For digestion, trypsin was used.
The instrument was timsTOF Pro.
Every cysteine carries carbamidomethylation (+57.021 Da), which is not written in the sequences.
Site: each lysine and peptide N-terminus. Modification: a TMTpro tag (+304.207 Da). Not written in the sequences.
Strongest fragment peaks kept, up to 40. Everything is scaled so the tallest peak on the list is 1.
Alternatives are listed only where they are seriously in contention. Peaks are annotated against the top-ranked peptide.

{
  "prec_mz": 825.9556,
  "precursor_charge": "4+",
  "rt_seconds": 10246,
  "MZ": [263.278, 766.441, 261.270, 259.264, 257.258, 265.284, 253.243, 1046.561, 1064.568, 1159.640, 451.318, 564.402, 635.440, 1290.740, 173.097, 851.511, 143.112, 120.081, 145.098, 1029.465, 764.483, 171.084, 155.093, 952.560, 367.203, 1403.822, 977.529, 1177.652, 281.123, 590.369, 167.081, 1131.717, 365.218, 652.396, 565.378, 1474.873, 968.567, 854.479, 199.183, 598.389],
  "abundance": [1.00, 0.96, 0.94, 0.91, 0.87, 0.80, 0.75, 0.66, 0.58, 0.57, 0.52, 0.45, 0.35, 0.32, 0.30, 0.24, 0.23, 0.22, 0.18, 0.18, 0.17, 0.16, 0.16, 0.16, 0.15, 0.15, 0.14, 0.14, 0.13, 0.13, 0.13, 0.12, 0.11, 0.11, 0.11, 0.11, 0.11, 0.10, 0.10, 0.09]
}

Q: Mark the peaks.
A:
  451.318 y1
  564.402 y2
  635.440 y3
  764.483 y4
  851.511 y5
  952.560 y6
  652.396 b3
  766.441 b4
  977.529 b6
  1064.568 b7
  1177.652 b8
  1290.740 b9
  1403.822 b10
  1474.873 b11
  1046.561 b7-H2O
  1159.640 b8-H2O
  120.081 immonium F

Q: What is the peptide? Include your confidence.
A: FISNPNSIILAVTAANTDMATSEALK 99%

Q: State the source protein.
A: Dynamin-1-like protein (Dnm1l, A0A8C2QMP3), residues 186 to 211; number of other genes with the same peptide: 1.

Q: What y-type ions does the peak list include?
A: y1, y2, y3, y4, y5 and y6.

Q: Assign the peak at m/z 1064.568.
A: At m/z 1064.568: b7, corresponding to the first 7 residues (FISNPNS), charge 1+.